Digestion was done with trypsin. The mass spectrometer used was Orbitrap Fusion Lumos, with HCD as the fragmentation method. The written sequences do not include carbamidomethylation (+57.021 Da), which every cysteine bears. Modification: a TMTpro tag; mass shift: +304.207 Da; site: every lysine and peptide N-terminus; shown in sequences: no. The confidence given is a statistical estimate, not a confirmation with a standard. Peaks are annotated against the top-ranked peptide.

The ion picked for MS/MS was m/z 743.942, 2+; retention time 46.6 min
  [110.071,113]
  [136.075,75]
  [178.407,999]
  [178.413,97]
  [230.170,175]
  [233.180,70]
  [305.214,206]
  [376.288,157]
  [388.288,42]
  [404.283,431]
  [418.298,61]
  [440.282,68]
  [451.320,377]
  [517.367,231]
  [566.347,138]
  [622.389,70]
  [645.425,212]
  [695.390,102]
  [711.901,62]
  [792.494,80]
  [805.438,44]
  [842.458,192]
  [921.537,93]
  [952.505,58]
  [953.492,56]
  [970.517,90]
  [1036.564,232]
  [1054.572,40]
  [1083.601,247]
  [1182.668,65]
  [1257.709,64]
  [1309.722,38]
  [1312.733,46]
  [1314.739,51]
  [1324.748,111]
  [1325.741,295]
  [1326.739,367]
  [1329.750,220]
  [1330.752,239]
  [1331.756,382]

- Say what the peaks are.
  * 451.320 = y1 +K
* 566.347 = y2 +D
* 695.390 = y3 +E
* 842.458 = y4 +F
* 970.517 = y5 +Q
* 1083.601 = y6 +L
* 404.283 = b1 +V
* 517.367 = b2 +L
* 645.425 = b3 +Q
* 792.494 = b4 +F
* 921.537 = b5 +E
* 1036.564 = b6 +D
* 952.505 = y5-H2O
* 953.492 = y5-NH3
* 376.288 = a1
* 305.214 = intact tag

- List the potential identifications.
  - VLQFEDK, almost certain, 99%

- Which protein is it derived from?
  Spliceosome-associated protein CWC27 homolog (CWC27, Q6UX04), residues 423 to 429.

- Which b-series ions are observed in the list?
  b1, b2, b3, b4, b5 and b6.